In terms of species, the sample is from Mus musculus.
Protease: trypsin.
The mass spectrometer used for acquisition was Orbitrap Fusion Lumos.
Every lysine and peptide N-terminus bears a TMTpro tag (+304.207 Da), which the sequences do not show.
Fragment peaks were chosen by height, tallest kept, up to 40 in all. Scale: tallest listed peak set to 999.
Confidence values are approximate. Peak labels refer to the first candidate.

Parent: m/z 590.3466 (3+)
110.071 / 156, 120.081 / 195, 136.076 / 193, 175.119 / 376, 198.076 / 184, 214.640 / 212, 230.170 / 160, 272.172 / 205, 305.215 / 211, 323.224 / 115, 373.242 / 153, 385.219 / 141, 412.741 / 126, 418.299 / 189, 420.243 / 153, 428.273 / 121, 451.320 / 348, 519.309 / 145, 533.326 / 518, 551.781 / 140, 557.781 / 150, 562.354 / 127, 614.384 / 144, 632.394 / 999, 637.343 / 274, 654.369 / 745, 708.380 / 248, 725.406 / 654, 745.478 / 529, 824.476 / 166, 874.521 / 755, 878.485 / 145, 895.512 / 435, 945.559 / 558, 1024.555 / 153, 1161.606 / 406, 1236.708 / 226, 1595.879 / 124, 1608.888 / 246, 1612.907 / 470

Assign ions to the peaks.
175.119 y1 +R
272.172 y2 +P
428.273 y3 +R
214.640 y3(2+)
654.369 y5 +PE
725.406 y6 +A
824.476 y7 +V
412.741 y7(2+)
895.512 y8 +A
1024.555 y9 +E
1236.708 y11 +VL
418.299 b1 +L
533.326 b2 +D
632.394 b3 +V
745.478 b4 +L
874.521 b5 +E
945.559 b6 +A
637.343 y5-NH3
708.380 y6-NH3
878.485 y8-NH3
614.384 b3-H2O
305.215 cleaved tag

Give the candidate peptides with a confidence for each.
LDVLEAVAPERPR 0.99

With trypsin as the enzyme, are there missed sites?
Count: 0.

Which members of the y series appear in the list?
y1, y2, y3, y5, y6, y7, y8, y9 and y11.

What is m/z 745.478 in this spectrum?
The signal at m/z 745.478 corresponds to b4, namely the first 4 residues (LDVL), charge 1+.

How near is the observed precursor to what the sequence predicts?
Calc. m/z 590.3462, error +0.7 ppm.